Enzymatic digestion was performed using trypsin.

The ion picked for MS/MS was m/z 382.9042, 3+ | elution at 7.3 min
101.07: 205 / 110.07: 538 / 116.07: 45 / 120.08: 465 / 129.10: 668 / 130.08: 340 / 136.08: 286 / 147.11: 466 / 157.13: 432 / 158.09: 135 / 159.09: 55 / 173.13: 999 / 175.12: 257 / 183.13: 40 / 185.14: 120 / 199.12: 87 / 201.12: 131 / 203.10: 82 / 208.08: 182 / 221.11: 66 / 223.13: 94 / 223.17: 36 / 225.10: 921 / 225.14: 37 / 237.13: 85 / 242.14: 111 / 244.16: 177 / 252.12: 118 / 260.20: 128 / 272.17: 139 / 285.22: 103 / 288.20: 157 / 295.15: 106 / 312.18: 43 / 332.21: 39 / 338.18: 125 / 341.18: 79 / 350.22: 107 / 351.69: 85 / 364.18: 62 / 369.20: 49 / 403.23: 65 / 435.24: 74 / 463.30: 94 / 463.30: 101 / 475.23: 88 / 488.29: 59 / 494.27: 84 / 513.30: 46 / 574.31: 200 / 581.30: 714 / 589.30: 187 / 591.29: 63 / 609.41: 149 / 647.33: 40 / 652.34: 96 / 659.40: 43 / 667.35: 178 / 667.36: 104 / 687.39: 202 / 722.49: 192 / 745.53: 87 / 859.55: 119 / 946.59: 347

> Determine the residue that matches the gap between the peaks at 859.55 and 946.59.
The gap equals 87.04 and corresponds to serine (S), which has a residue mass of 87.03.

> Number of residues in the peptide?
Residues: 10.

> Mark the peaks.
  147.11 y1
  260.20 y2
  609.41 y5
  722.49 y6
  859.55 y7
  946.59 y8
  201.12 b2
  338.18 b6²⁺
  173.13 a2
  350.22 internal IHV
  463.30 internal IHVL
  110.07 imm. H

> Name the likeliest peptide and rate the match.
1) TVSHIHVLIK (confidence 0.95)

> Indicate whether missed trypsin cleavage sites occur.
No site was missed.